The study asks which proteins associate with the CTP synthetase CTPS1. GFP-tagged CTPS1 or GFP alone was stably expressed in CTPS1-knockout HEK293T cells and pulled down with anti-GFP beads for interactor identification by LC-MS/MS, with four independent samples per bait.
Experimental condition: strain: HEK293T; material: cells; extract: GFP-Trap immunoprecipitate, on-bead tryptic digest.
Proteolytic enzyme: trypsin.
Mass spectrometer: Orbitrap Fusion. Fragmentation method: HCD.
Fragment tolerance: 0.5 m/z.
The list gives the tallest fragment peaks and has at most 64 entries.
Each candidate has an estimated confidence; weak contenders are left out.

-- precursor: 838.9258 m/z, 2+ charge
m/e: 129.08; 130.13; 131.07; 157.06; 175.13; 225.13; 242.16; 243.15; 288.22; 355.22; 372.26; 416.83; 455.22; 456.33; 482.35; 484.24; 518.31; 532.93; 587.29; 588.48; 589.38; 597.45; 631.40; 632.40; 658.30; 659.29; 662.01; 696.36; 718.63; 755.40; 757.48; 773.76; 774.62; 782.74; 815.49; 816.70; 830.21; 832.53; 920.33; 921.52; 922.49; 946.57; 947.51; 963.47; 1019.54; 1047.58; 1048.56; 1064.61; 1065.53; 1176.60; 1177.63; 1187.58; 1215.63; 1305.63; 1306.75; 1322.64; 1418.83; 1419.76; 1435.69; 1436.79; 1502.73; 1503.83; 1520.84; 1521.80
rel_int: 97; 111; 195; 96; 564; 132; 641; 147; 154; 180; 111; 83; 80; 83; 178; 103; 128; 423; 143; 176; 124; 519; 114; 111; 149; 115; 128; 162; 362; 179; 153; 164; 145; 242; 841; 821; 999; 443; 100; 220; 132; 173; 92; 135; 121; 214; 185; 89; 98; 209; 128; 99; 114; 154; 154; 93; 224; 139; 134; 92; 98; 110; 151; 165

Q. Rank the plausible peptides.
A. LQLEETMPSPYGRR
Assignment confidence: high, 99%

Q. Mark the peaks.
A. y1 at 175.13; y7 at 832.53; y7(2+) at 416.83; y8 at 963.47; y8(2+) at 482.35; y9 at 1064.61; y9(2+) at 532.93; y10(2+) at 597.45; y11 at 1322.64; y11(2+) at 662.01; y12 at 1435.69; y12(2+) at 718.63; y13(2+) at 782.74; b2 at 242.16; b3 at 355.22; b4 at 484.24; b13 at 1502.73; y1-H2O at 157.06; y5-NH3 at 631.40; y7-NH3 at 815.49; y9-NH3 at 1047.58; y10-NH3 at 1176.60; y11-NH3 at 1305.63; b2-NH3 at 225.13; b6-H2O at 696.36; a4 at 456.33; parent-H2O(2+) at 830.21; y10-NH3+i at 1177.63; y11-NH3+i at 1306.75; y12+i at 1436.79; b13+i at 1503.83